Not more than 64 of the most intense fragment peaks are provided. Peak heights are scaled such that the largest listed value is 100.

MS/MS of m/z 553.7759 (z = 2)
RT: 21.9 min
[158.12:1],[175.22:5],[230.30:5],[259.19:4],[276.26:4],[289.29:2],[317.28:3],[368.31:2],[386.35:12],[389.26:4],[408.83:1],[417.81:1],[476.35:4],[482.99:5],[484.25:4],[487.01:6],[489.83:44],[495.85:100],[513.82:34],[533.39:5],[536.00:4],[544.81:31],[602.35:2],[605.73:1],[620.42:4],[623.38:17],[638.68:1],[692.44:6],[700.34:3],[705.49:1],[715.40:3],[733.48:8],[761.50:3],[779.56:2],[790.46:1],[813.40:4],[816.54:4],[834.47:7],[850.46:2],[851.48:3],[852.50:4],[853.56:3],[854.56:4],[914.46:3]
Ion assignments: 175.22 [y1], 276.26 [y2], 389.26 [y3], 476.35 [y4], 623.38 [y5], 317.28 [b1], 484.25 [b2], 158.12 [y1-NH3], 259.19 [y2-NH3], 692.44 [y6-H3PO4], 386.35 [b2-H3PO4], 533.39 [b3-H3PO4], 620.42 [b4-H3PO4], 700.34 [b4-H2O], 733.48 [b5-H3PO4], 813.40 [b5-H2O], 834.47 [b6-H3PO4], 914.46 [b6-H2O], 289.29 [a1], 544.81 [parent-H2O^2+]
Top candidate: (tmt)-SS(ph)FSITR [98%]
Mods: a TMT 6/10/11-plex tag on the N-terminus and phosphorylation on S2
Monoisotopic mass: 1105.5372 Da
Error: +0.1 ppm
Share of listed intensity explained: 36%
Backbone bonds with an ion: 6 of 6
Protein's organism: Homo sapiens

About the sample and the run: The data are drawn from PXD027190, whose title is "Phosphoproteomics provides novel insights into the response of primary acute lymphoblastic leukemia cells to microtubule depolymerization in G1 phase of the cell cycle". Species: Homo sapiens. Experimental condition: strain: ALL-5 primary acute lymphoblastic leukemia cells; material: cells (G1 phase, elutriated); health: acute lymphoblastic leukemia; medium: Iscove's Modified Dulbecco's Medium with supplements; extract: phosphopeptide enriched (TiO2 and Fe-NTA). Enzyme used for proteolysis: trypsin. Instrument: Orbitrap Fusion Lumos. Fragment masses are of low resolution, good to about 0.5 m/z.